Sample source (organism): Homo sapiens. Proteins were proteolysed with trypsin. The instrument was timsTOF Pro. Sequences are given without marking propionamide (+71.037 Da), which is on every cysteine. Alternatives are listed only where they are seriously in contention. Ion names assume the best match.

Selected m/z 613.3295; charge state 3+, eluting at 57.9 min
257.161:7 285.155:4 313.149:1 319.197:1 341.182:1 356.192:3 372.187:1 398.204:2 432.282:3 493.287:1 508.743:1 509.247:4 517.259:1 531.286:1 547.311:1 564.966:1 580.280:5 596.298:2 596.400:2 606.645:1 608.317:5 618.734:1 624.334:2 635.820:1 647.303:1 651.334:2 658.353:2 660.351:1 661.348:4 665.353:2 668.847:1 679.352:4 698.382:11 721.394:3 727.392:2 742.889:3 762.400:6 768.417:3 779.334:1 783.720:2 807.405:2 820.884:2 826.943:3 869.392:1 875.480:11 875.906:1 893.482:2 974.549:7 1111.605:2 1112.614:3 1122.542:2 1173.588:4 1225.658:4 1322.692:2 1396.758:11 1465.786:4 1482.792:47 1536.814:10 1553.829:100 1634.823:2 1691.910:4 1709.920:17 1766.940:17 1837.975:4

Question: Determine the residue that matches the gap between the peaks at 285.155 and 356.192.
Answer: The gap amounts to 71.037; the matching residue is alanine (A) at residue mass 71.037.

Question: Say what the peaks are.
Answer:
257.161  a4
285.155  b4
319.197  y3
356.192  b5
372.187  int(SGLN)
432.282  y4
547.311  y5
661.348  y6
698.382  y13^2+
762.400  y7
768.417  y15-H2O^2+
826.943  y16^2+
875.480  y8
974.549  y9
1111.605  y10
1225.658  y11
1482.792  y14
1536.814  y15-NH3
1553.829  y15
1691.910  y17-H2O
1709.920  y17
1766.940  y18
1837.975  parent

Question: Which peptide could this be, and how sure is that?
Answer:
* AGGVASGLNHVLTNDLTAK | very high, 99%

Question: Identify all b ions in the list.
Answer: b4 and b5.